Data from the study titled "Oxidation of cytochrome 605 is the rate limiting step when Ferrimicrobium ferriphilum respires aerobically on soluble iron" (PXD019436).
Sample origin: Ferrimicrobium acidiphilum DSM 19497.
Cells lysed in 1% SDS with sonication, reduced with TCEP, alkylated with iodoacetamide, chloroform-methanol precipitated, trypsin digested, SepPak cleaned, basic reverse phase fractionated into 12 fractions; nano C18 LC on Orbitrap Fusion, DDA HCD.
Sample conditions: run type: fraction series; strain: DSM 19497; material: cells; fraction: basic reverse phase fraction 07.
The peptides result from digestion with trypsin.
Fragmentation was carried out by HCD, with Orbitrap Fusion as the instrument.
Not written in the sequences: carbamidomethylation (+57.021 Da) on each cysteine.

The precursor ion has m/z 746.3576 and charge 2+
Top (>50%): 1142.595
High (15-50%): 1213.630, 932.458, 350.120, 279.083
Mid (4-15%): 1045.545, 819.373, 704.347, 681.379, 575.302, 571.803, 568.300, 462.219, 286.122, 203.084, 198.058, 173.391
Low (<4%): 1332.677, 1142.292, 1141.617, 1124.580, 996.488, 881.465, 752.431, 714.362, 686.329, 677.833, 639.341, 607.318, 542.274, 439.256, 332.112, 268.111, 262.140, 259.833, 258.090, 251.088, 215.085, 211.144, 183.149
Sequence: M[Oxidation]MAPILDEIAEDK [low] / MM[Oxidation]APILDEIAEDK [low]
Too few site-determining ions to place the modification firmly.
Protein match: Thioredoxin (trxA2, A0A0D8FT52)
Protein positions: 38-50
Species: Ferrimicrobium acidiphilum
Neutral mass: 1490.701 Da
Fragment assignments (best match): 262.14 is y2, 462.22 is y4, 575.30 is y5, 704.35 is y6, 819.37 is y7, 932.46 is y8, 1045.55 is y9, 1142.60 is y10, 571.80 is y10(2+), 1213.63 is y11, 607.32 is y11(2+), 279.08 is b2, 350.12 is b3, 686.33 is y6-H2O, 1124.58 is y10-H2O, 215.09 is b2-CH4SO, 286.12 is b3-CH4SO, 332.11 is b3-H2O, 251.09 is a2, 714.36 is prec-CH4SO(2+), 183.15 is int. PI-CO, 203.08 is int. MA, 211.14 is int. PI, 439.26 is int. PILD, 568.30 is int. PILDE, 681.38 is int. PILDEI